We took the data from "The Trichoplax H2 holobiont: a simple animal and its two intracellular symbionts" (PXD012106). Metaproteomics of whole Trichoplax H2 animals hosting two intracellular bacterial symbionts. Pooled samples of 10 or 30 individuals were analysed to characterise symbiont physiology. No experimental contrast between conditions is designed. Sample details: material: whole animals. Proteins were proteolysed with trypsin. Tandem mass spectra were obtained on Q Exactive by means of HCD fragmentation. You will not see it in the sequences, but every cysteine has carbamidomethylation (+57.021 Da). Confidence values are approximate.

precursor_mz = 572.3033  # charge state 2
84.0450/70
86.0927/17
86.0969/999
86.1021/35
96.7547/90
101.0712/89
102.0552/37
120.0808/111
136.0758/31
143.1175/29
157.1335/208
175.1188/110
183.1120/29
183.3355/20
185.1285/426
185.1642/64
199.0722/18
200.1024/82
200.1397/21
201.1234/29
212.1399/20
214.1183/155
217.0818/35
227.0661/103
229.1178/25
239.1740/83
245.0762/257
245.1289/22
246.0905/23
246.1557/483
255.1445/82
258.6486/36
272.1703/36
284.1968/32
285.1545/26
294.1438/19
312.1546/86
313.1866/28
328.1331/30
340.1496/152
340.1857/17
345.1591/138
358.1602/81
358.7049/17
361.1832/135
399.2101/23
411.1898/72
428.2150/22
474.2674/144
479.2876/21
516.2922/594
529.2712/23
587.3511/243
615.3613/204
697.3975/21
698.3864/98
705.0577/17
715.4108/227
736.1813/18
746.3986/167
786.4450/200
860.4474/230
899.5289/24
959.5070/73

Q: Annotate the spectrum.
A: 86.0969 immonium L/I, 246.1557 y2, 185.1285 internal LA, 245.0762 b2, 587.3511 y5, 715.4108 y6, 157.1335 internal LA-CO, 786.4450 y7, 340.1496 b3-H2O, 474.2674 y4, 361.1832 y3, 175.1188 y1, 227.0661 b2-H2O, 698.3864 y6-NH3, 101.0712 immonium Q, 200.1024 internal AQ, 358.1602 b3, 411.1898 b4-H2O, 84.0450 immonium E-H2O, 102.0552 a1, 217.0818 a2, 201.1234 internal DL-CO, 313.1866 internal LAQ, 229.1178 internal DL, 899.5289 y8, 428.2150 internal DLAQ, 697.3975 y6-H2O

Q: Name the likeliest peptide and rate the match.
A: EDLAQLLDAR (high)

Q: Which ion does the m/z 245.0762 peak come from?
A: That's b2 at m/z 245.0762, in other words the first 2 residues (ED), charge 1+.

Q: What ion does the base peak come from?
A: The ion at m/z 86.0969 is immonium L/I, corresponding to the immonium ion of leucine or isoleucine.